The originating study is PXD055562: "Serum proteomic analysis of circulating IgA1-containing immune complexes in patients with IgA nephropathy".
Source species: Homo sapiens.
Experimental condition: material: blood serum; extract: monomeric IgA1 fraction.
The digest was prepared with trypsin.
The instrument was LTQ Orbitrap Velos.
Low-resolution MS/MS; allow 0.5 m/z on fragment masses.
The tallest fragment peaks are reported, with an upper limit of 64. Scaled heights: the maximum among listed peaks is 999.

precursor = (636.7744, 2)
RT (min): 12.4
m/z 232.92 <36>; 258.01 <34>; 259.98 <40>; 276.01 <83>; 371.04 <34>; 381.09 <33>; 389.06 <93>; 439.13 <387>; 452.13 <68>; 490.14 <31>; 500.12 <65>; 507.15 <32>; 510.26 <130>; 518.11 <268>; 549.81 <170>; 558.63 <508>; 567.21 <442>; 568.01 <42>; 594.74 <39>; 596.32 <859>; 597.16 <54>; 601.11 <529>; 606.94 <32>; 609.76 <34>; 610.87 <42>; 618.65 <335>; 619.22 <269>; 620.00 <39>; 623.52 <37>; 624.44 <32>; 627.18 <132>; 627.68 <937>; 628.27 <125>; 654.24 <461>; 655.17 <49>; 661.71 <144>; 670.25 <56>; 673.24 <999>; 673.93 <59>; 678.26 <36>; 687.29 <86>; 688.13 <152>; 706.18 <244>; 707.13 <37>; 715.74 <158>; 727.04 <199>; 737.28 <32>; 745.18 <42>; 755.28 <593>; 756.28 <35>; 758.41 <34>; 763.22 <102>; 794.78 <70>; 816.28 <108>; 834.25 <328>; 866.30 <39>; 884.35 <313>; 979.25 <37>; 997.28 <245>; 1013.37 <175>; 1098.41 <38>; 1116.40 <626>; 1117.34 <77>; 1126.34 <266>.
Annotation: 276.01 is y2 +EK, 439.13 is y3 +Y, 510.26 is y4 +A, 567.21 is y5 +G, 654.24 is y6 +S, 755.28 is y7 +T, 884.35 is y8 +E, 1013.37 is y9 +E, 507.15 is y9²⁺, 1116.40 is y10 +C, 558.63 is y10²⁺, 259.98 is b3 +GVC, 389.06 is b4 +E, 518.11 is b5 +E, 619.22 is b6 +T, 706.18 is b7 +S, 763.22 is b8 +G, 834.25 is b9 +A, 997.28 is b10 +Y, 1126.34 is b11 +E, 258.01 is y2-H2O, 737.28 is y7-H2O, 866.30 is y8-H2O, 549.81 is y10-H2O²⁺, 371.04 is b4-H2O, 500.12 is b5-H2O, 601.11 is b6-H2O, 688.13 is b7-H2O, 745.18 is b8-H2O, 816.28 is b9-H2O, 979.25 is b10-H2O, 490.14 is a5, 678.26 is a7, 627.68 is parent-H2O²⁺, 568.01 is y5+i, 655.17 is y6+i, 707.13 is b7+i, 756.28 is y7+i, 1117.34 is y10+i
Likeliest peptide: GVCEETSGAYEK - 0.99
Intensity explained: 68%
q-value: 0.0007
Protein: Protein AMBP (AMBP, P02760)
Position in protein: 89-100
Taxon: Homo sapiens
Observed mass: 1271.534 Da
Order taken from the database: G1-V2